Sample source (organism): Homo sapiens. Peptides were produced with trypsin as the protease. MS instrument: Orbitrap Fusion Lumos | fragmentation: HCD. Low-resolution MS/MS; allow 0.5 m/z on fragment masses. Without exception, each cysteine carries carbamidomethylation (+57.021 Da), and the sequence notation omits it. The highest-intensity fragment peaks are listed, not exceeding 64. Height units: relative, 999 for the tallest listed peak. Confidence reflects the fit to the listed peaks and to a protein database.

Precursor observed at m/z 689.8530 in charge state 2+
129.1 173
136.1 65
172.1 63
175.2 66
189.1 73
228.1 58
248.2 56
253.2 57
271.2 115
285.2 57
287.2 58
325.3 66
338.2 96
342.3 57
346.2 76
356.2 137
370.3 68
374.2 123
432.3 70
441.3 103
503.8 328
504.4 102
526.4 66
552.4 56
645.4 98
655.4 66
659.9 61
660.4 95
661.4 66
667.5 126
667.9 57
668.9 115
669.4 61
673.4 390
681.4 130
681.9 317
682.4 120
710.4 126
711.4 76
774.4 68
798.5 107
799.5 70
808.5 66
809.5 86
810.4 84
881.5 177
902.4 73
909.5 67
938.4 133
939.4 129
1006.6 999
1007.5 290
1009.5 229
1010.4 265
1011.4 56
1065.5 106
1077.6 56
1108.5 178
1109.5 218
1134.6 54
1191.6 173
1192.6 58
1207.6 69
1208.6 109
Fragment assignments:
| m/z | ion |
|---|---|
| 175.2 | y1 |
| 432.3 | y3 |
| 710.4 | y5 |
| 809.5 | y6 |
| 938.4 | y7 |
| 1009.5 | y8 |
| 1108.5 | y9 |
| 1207.6 | y10 |
| 172.1 | b1 |
| 271.2 | b2 |
| 370.3 | b3 |
| 441.3 | b4 |
| 669.4 | b6 |
| 253.2 | b2-H2O |
| 552.4 | b5-H2O |
| 342.3 | a3 |
| 136.1 | imm. Y |
| 711.4 | y5 13C |
Best hit: [Carbamyl]-KVVAEVYDQER [low, 60%]; else K[Carbamyl]VVAEVYDQER [very low, 25%]
These differ only in where the modification sits.